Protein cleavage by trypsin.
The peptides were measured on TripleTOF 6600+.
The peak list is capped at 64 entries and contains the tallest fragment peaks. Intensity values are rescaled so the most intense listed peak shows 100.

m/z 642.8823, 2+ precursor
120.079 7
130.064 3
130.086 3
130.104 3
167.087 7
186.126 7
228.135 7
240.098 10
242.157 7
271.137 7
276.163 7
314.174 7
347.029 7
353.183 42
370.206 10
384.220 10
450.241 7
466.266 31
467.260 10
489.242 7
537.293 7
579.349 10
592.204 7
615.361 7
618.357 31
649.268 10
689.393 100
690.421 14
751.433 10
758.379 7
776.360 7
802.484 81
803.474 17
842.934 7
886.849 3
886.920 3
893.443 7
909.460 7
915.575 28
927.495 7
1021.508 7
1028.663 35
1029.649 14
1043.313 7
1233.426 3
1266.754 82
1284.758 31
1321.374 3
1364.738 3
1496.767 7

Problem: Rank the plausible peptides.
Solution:
  QQLLLATQLTR 0.99

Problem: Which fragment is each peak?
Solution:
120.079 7 unknown
130.064 3 unknown
130.086 3 unknown
130.104 3 unknown
167.087 7 unknown
186.126 7 unknown
228.135 7 unknown
240.098 10 b2-NH3
242.157 7 unknown
271.137 7 unknown
276.163 7 y2
314.174 7 unknown
347.029 7 unknown
353.183 42 b3-NH3
370.206 10 b3
384.220 10 unknown
450.241 7 unknown
466.266 31 b4-NH3
467.260 10 unknown
489.242 7 unknown
537.293 7 unknown
579.349 10 b5-NH3
592.204 7 unknown
615.361 7 unknown
618.357 31 y5
649.268 10 unknown
689.393 100 y6
690.421 14 unknown
751.433 10 b7-NH3
758.379 7 unknown
776.360 7 unknown
802.484 81 y7
803.474 17 unknown
842.934 7 unknown
886.849 3 unknown
886.920 3 unknown
893.443 7 unknown
909.460 7 unknown
915.575 28 y8
927.495 7 unknown
1021.508 7 unknown
1028.663 35 y9
1029.649 14 unknown
1043.313 7 unknown
1233.426 3 unknown
1266.754 82 unknown
1284.758 31 precursor
1321.374 3 unknown
1364.738 3 unknown
1496.767 7 unknown

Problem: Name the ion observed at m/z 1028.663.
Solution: The peak at m/z 1028.663 belongs to y9, i.e. the last 9 residues (LLLATQLTR), charge 1+.

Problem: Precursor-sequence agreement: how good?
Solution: Using the theoretical m/z of 642.8853, one obtains an error of -4.7 ppm.